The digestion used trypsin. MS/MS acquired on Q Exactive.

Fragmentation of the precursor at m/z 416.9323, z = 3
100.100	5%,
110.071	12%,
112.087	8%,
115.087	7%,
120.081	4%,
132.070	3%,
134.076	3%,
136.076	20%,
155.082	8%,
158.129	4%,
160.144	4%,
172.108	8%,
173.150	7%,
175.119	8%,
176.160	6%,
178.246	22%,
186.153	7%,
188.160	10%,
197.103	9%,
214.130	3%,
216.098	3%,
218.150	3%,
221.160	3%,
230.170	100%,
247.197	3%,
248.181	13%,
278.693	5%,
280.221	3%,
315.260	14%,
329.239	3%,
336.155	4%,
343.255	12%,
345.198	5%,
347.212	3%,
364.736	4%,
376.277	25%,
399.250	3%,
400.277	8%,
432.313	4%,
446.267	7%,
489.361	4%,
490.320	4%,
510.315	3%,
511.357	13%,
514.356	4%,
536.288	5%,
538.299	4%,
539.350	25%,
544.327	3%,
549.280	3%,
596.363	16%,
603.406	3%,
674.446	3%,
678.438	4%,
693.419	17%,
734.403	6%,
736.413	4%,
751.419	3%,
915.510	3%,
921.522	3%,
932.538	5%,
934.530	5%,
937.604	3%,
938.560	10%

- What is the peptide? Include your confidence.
  (tmt)-IGRPGYK(tmt) (99%)

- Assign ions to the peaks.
  112.087 (R-NH3 immonium); 136.076 (Y immonium); 230.170 (tag ion); 278.693 (b3++); 315.260 (a1); 343.255 (b1); 347.212 (y4++); 376.277 (y1); 400.277 (b2); 596.363 (y3); 693.419 (y4)

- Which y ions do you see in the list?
  y1, y3 and y4.

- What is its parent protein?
  Splicing factor 3A subunit 2 (SF3A2, Q15428), residues 112 to 118.

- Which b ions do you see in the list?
  b1, b2 and b3.